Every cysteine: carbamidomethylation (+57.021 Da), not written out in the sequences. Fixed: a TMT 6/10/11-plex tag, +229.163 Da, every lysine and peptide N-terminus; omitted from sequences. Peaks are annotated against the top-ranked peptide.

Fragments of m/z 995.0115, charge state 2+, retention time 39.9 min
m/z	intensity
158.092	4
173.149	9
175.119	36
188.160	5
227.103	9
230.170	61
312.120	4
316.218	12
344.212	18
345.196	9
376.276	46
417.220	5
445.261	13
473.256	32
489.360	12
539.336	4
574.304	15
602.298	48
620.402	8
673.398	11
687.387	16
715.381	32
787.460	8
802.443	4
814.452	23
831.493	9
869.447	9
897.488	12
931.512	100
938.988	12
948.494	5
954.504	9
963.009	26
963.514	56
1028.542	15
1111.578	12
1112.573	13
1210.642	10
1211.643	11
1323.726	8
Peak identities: 175.12 is y1 +R, 673.40 is y6, 802.44 is y7 +E, 1028.54 is y9 +PE, 344.21 is b1 +N, 473.26 is b2 +E, 602.30 is b3 +E, 715.38 is b4 +I, 814.45 is b5 +V, 158.09 is y1-NH3, 1111.58 is y10-CH4SO, 1210.64 is y11-CH4SO, 1323.73 is y12-CH4SO, 897.49 is b6-CH4SO, 316.22 is a1, 445.26 is a2, 574.30 is a3, 687.39 is a4, 963.01 is prec-CH4SO(2+), 230.17 is whole tag, 963.51 is prec-CH4SO(2+)+i, 1112.57 is y10-CH4SO+i, 1211.64 is y11-CH4SO+i
Possible peptides:
1) NEEIVM[Oxidation]PEEQTGLVR, near certain, 99%
Mods: oxidation on M6
Elemental formula: C81[13C]4H142N21[15N]O30S
Mass error: -0.2 ppm
Share of listed intensity explained: 65%
Backbone bonds with an ion: 9 of 14
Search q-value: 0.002
Protein: Golgi-specific brefeldin A-resistance guanine nucleotide exchange factor 1 (Gbf1, Q6DFZ1)
Organism: Mus musculus
Residues the ladder does not order: P7-E8, Q10-V14

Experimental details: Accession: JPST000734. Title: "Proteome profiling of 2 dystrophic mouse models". Sample source (organism): Mus musculus. Sample details: strain: C57BL/6 background; material: tibialis anterior muscle; health: mixed: healthy and Duchenne muscular dystrophy models; time: 80 weeks of age; multiplexed genotypes: wild type, mdx, mdx52 (3 mice each); fraction: IEF fraction 21. Proteolytic enzyme: trypsin. Precursors were fragmented using HCD; instrument: Q Exactive.